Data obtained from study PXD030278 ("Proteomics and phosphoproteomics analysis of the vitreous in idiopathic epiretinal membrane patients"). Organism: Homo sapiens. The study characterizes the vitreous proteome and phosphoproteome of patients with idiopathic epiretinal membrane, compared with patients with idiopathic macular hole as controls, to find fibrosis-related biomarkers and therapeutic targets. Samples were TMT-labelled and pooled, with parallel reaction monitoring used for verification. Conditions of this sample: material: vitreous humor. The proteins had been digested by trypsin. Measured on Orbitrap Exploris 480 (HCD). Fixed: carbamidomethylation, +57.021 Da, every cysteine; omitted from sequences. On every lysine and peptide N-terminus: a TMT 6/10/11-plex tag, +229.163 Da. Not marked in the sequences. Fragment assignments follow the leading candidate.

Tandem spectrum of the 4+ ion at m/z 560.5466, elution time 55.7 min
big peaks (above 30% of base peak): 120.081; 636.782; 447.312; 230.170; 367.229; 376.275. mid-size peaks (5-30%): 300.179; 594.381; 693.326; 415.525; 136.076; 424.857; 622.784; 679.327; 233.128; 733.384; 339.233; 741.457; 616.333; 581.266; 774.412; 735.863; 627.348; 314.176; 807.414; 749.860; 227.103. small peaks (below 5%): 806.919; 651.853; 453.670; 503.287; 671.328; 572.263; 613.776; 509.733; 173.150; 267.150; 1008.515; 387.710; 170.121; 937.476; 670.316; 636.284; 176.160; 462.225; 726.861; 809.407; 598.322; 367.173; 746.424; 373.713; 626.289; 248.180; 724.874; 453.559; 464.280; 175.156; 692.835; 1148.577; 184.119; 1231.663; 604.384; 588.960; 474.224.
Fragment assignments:
120.081  imm. F
136.076  imm. Y
184.119  b1^2+
230.170  cleaved tag
314.176  b3^2+
339.233  a1
367.229  b1
376.275  y1
387.710  b4^2+
447.312  y2
464.280  b2
594.381  y3
616.333  y8^2+
627.348  b3
636.782  b8^2+
651.853  y9^2+
693.326  b9^2+
724.874  y10-NH3^2+
733.384  y10^2+
741.457  y4
749.860  b10^2+
774.412  b4
806.919  y11^2+
807.414  y11^2+ iso1
937.476  b5
1008.515  b6
1231.663  y8
Peptide call: HPYFYAPELLFFAK + a calcium ion in place of two protons (+37.947 Da) (site open)
Probability correct: 0.90
Organism: Homo sapiens